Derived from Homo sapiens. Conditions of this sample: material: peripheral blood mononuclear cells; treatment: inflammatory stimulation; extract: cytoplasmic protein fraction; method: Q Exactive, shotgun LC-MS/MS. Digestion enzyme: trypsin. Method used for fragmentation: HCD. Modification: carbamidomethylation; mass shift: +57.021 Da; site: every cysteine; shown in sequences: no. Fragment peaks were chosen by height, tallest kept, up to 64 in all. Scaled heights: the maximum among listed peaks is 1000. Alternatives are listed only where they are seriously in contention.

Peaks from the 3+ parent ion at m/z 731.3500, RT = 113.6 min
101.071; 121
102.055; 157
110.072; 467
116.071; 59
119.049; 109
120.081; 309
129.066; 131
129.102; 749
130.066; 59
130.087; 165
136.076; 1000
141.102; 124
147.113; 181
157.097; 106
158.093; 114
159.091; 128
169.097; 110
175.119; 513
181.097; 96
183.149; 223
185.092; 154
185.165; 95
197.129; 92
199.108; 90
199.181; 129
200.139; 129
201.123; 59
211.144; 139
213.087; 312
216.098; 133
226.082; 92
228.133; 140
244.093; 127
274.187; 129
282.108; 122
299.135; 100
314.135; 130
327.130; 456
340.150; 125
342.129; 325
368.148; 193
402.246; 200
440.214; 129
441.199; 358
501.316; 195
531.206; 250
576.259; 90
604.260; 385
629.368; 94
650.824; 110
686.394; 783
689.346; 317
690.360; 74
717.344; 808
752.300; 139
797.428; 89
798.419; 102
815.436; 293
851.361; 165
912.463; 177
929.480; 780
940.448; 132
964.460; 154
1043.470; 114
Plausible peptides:
1) (+43.01)-M(+15.99)EEVYLPDNINEGQVQVR - 90%
Modifications: carbamylation on the N-terminus and oxidation on M1; Mass error: +3.0 ppm; Share of listed intensity explained: 36%; Cleavages seen: 8 of 17; Taxon: Homo sapiens
Fragment annotation:
175.12  y1
274.19  y2
402.25  y3
501.32  y4
629.37  y5
686.39  y6
815.44  y7
929.48  y8
158.09  y1-NH3
797.43  y7-H2O
327.13  int PDN
440.21  int LPDN
101.07  immonium Q
102.06  immonium E
136.08  immonium Y